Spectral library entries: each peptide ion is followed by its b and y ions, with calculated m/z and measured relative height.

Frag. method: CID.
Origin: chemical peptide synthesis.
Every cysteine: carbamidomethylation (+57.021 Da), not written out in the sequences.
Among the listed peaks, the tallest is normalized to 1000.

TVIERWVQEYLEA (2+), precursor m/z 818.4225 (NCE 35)
m/z: 314.207; Int: 10 b3
m/z: 332.182; Int: 50 y3
m/z: 495.245; Int: 50 y4
m/z: 571.304; Int: 50 b9 2+
m/z: 599.351; Int: 30 b5
m/z: 624.288; Int: 60 y5
m/z: 652.835; Int: 460 b10 2+
m/z: 661.822; Int: 10 y10 2+
m/z: 709.377; Int: 720 b11 2+
m/z: 718.364; Int: 80 y11 2+
m/z: 752.346; Int: 150 y6
m/z: 767.899; Int: 30 y12 2+
m/z: 773.899; Int: 1000 b12 2+
m/z: 785.430; Int: 40 b6
m/z: 851.415; Int: 10 y7
m/z: 884.499; Int: 160 b7
m/z: 1012.557; Int: 150 b8
m/z: 1037.494; Int: 20 y8
m/z: 1141.600; Int: 190 b9
m/z: 1304.663; Int: 220 b10
m/z: 1417.747; Int: 190 b11

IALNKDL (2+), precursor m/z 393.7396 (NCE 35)
m/z: 132.102; Int: 20 y1
m/z: 185.128; Int: 380 b2
m/z: 247.129; Int: 20 y2
m/z: 298.213; Int: 70 b3
m/z: 301.679; Int: 40 y5 2+
m/z: 328.192; Int: 40 b6 2+
m/z: 375.224; Int: 30 y3
m/z: 412.255; Int: 20 b4
m/z: 489.267; Int: 150 y4
m/z: 540.350; Int: 20 b5
m/z: 602.351; Int: 1000 y5
m/z: 655.377; Int: 80 b6
m/z: 673.388; Int: 230 y6

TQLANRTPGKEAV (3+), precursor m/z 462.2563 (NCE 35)
m/z: 230.114; Int: 200 b2
m/z: 300.671; Int: 30 y6 2+
m/z: 343.198; Int: 60 b3
m/z: 393.217; Int: 60 b7 2+
m/z: 414.235; Int: 10 b4
m/z: 441.743; Int: 20 b8 2+
m/z: 446.261; Int: 10 y4
m/z: 486.267; Int: 50 y9 2+
m/z: 521.786; Int: 260 y10 2+
m/z: 578.328; Int: 1000 y11 2+
m/z: 598.823; Int: 10 b11 2+
m/z: 600.335; Int: 110 y6
m/z: 634.341; Int: 90 b12 2+
m/z: 642.357; Int: 30 y12 2+

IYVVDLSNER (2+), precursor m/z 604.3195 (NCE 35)
m/z: 277.155; Int: 530 b2
m/z: 304.162; Int: 50 y2
m/z: 376.223; Int: 370 b3
m/z: 418.204; Int: 200 y3
m/z: 466.246; Int: 80 y8 2+
m/z: 475.292; Int: 180 b4
m/z: 505.237; Int: 400 y4
m/z: 547.777; Int: 40 y9 2+
m/z: 590.318; Int: 130 b5
m/z: 618.321; Int: 200 y5
m/z: 703.403; Int: 200 b6
m/z: 733.348; Int: 680 y6
m/z: 790.435; Int: 70 b7
m/z: 832.416; Int: 780 y7
m/z: 904.477; Int: 20 b8
m/z: 931.484; Int: 1000 y8
m/z: 1033.520; Int: 30 b9
m/z: 1094.548; Int: 40 y9

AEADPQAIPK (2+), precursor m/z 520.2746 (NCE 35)
m/z: 201.087; Int: 350 b2
m/z: 244.166; Int: 610 y2
m/z: 272.124; Int: 80 b3
m/z: 327.203; Int: 70 y6 2+
m/z: 357.250; Int: 90 y3
m/z: 387.151; Int: 280 b4
m/z: 420.235; Int: 60 y8 2+
m/z: 428.287; Int: 40 y4
m/z: 484.204; Int: 40 b5
m/z: 556.345; Int: 10 y5
m/z: 612.262; Int: 30 b6
m/z: 653.398; Int: 580 y6
m/z: 683.299; Int: 90 b7
m/z: 768.425; Int: 280 y7
m/z: 796.384; Int: 1000 b8
m/z: 839.462; Int: 850 y8
m/z: 893.436; Int: 20 b9

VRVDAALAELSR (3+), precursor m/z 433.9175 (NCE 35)
m/z: 175.119; Int: 50 y1
m/z: 252.642; Int: 30 y4 2+
m/z: 262.151; Int: 210 y2
m/z: 271.158; Int: 10 b5 2+
m/z: 288.161; Int: 300 y5 2+
m/z: 306.677; Int: 70 b6 2+
m/z: 344.703; Int: 280 y6 2+
m/z: 355.245; Int: 70 b3
m/z: 363.219; Int: 530 b7 2+
m/z: 375.235; Int: 630 y3
m/z: 380.222; Int: 90 y7 2+
m/z: 398.737; Int: 1000 b8 2+
m/z: 415.740; Int: 480 y8 2+
m/z: 463.259; Int: 470 b9 2+
m/z: 470.272; Int: 40 b4
m/z: 473.254; Int: 20 y9 2+
m/z: 504.278; Int: 530 y4
m/z: 519.801; Int: 430 b10 2+
m/z: 541.309; Int: 60 b5
m/z: 563.317; Int: 180 b11 2+
m/z: 575.315; Int: 430 y5
m/z: 600.838; Int: 20 y11 2+
m/z: 612.346; Int: 310 b6
m/z: 688.399; Int: 30 y6
m/z: 725.430; Int: 240 b7
m/z: 796.468; Int: 60 b8
m/z: 925.510; Int: 30 b9

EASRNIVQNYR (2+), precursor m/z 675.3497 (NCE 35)
m/z: 338.182; Int: 60 y2
m/z: 444.220; Int: 90 b4
m/z: 452.225; Int: 100 y3
m/z: 453.743; Int: 10 y7 2+
m/z: 506.762; Int: 30 b9 2+
m/z: 531.794; Int: 40 y8 2+
m/z: 558.263; Int: 80 b5
m/z: 575.310; Int: 40 y9 2+
m/z: 580.284; Int: 230 y4
m/z: 588.294; Int: 20 b10 2+
m/z: 610.828; Int: 1000 y10 2+
m/z: 679.352; Int: 80 y5
m/z: 770.416; Int: 190 b7
m/z: 792.436; Int: 140 y6
m/z: 898.474; Int: 130 b8
m/z: 906.479; Int: 250 y7
m/z: 1012.517; Int: 100 b9
m/z: 1175.580; Int: 100 b10

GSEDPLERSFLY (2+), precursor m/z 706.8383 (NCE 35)
m/z: 295.165; Int: 160 y2
m/z: 389.130; Int: 70 b4
m/z: 442.234; Int: 20 y3
m/z: 486.183; Int: 20 b5
m/z: 512.777; Int: 40 y8 2+
m/z: 529.266; Int: 20 y4
m/z: 559.759; Int: 160 b10 2+
m/z: 570.290; Int: 30 y9 2+
m/z: 616.301; Int: 1000 b11 2+
m/z: 634.812; Int: 50 y10 2+
m/z: 678.328; Int: 20 y11 2+
m/z: 685.367; Int: 110 y5
m/z: 728.310; Int: 70 b7
m/z: 814.409; Int: 50 y6
m/z: 884.411; Int: 90 b8
m/z: 927.493; Int: 20 y7
m/z: 971.443; Int: 80 b9
m/z: 1024.546; Int: 230 y8
m/z: 1118.511; Int: 370 b10
m/z: 1139.573; Int: 50 y9
m/z: 1231.595; Int: 110 b11

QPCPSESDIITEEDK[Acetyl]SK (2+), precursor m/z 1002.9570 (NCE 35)
m/z: 404.250; Int: 70 y3
m/z: 519.277; Int: 140 y4
m/z: 552.793; Int: 100 y9 2+
m/z: 648.320; Int: 220 y5
m/z: 653.822; Int: 20 y11 2+
m/z: 699.277; Int: 10 b6
m/z: 718.344; Int: 10 y12 2+
m/z: 777.362; Int: 220 y6
m/z: 810.386; Int: 310 y14 2+
m/z: 878.410; Int: 1000 y7
m/z: 886.388; Int: 10 b15 2+
m/z: 890.401; Int: 420 y15 2+
m/z: 901.336; Int: 20 b8
m/z: 938.928; Int: 90 y16 2+
m/z: 991.494; Int: 540 y8
m/z: 1104.578; Int: 180 y9
m/z: 1219.605; Int: 190 y10
m/z: 1306.637; Int: 500 y11
m/z: 1435.680; Int: 100 y12
m/z: 1486.637; Int: 10 b13
m/z: 1522.712; Int: 30 y13
m/z: 1601.664; Int: 20 b14
m/z: 1619.765; Int: 100 y14
m/z: 1779.795; Int: 40 y15
m/z: 1858.801; Int: 20 b16

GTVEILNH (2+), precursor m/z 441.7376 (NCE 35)
m/z: 156.077; Int: 40 y1
m/z: 159.076; Int: 110 b2
m/z: 258.145; Int: 80 b3
m/z: 270.120; Int: 410 y2
m/z: 313.169; Int: 20 y5 2+
m/z: 362.703; Int: 1000 y6 2+
m/z: 383.204; Int: 830 y3
m/z: 387.187; Int: 320 b4
m/z: 413.227; Int: 110 y7 2+
m/z: 496.288; Int: 640 y4
m/z: 500.271; Int: 520 b5
m/z: 613.356; Int: 300 b6
m/z: 625.330; Int: 910 y5
m/z: 724.399; Int: 380 y6
m/z: 727.398; Int: 40 b7

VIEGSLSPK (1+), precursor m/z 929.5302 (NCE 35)
m/z: 331.198; Int: 560 y3
m/z: 342.202; Int: 100 b3
m/z: 399.224; Int: 40 b4
m/z: 444.282; Int: 150 y4
m/z: 486.256; Int: 160 b5
m/z: 531.314; Int: 120 y5
m/z: 588.335; Int: 1000 y6
m/z: 599.340; Int: 140 b6
m/z: 686.372; Int: 350 b7
m/z: 717.378; Int: 630 y7
m/z: 783.425; Int: 90 b8
m/z: 830.462; Int: 80 y8

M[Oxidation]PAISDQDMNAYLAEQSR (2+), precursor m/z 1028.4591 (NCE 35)
m/z: 316.133; Int: 24 b3
m/z: 390.210; Int: 171 y3
m/z: 429.217; Int: 171 b4
m/z: 516.249; Int: 49 b5
m/z: 519.252; Int: 342 y4
m/z: 590.289; Int: 780 y5
m/z: 591.782; Int: 146 y10 2+
m/z: 631.276; Int: 122 b6
m/z: 703.373; Int: 683 y6
m/z: 713.325; Int: 24 y12 2+
m/z: 759.334; Int: 73 b7
m/z: 866.437; Int: 659 y7
m/z: 870.896; Int: 98 y15 2+
m/z: 874.361; Int: 195 b8
m/z: 906.415; Int: 171 y16 2+
m/z: 937.474; Int: 390 y8
m/z: 954.941; Int: 171 y17 2+
m/z: 1005.402; Int: 98 b9
m/z: 1051.517; Int: 415 y9
m/z: 1119.445; Int: 98 b10
m/z: 1182.557; Int: 415 y10
m/z: 1190.482; Int: 171 b11
m/z: 1297.584; Int: 366 y11
m/z: 1353.545; Int: 219 b12
m/z: 1425.643; Int: 342 y12
m/z: 1466.629; Int: 195 b13
m/z: 1537.666; Int: 146 b14
m/z: 1540.670; Int: 268 y13
m/z: 1627.702; Int: 1000 y14
m/z: 1666.709; Int: 98 b15
m/z: 1740.786; Int: 268 y15
m/z: 1794.767; Int: 49 b16
m/z: 1811.823; Int: 73 y16

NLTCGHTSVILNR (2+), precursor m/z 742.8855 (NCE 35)
m/z: 228.134; Int: 40 b2
m/z: 289.162; Int: 60 y2
m/z: 329.182; Int: 30 b3
m/z: 351.219; Int: 10 y6 2+
m/z: 402.246; Int: 210 y3
m/z: 470.272; Int: 40 y8 2+
m/z: 489.213; Int: 20 b4
m/z: 498.783; Int: 40 y9 2+
m/z: 515.330; Int: 340 y4
m/z: 546.234; Int: 30 b5
m/z: 578.798; Int: 260 y10 2+
m/z: 614.398; Int: 130 y5
m/z: 629.322; Int: 1000 y11 2+
m/z: 655.830; Int: 90 b12 2+
m/z: 683.293; Int: 210 b6
m/z: 685.864; Int: 170 y12 2+
m/z: 701.430; Int: 370 y6
m/z: 784.341; Int: 180 b7
m/z: 802.478; Int: 510 y7
m/z: 871.373; Int: 50 b8
m/z: 939.537; Int: 300 y8
m/z: 970.441; Int: 150 b9
m/z: 996.559; Int: 490 y9
m/z: 1083.525; Int: 240 b10
m/z: 1156.589; Int: 410 y10
m/z: 1196.609; Int: 120 b11
m/z: 1257.637; Int: 260 y11
m/z: 1310.652; Int: 80 b12

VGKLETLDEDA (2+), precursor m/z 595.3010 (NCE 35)
m/z: 205.082; Int: 90 y2
m/z: 285.192; Int: 50 b3
m/z: 334.124; Int: 40 y3
m/z: 398.276; Int: 70 b4
m/z: 428.742; Int: 60 b8 2+
m/z: 449.151; Int: 150 y4
m/z: 493.264; Int: 60 b9 2+
m/z: 517.256; Int: 20 y9 2+
m/z: 527.319; Int: 470 b5
m/z: 545.767; Int: 20 y10 2+
m/z: 550.777; Int: 1000 b10 2+
m/z: 562.235; Int: 120 y5
m/z: 628.366; Int: 130 b6
m/z: 663.283; Int: 290 y6
m/z: 741.451; Int: 450 b7
m/z: 792.326; Int: 50 y7
m/z: 856.477; Int: 270 b8
m/z: 905.410; Int: 60 y8
m/z: 985.520; Int: 260 b9
m/z: 1033.505; Int: 40 y9
m/z: 1090.526; Int: 40 y10
m/z: 1100.547; Int: 20 b10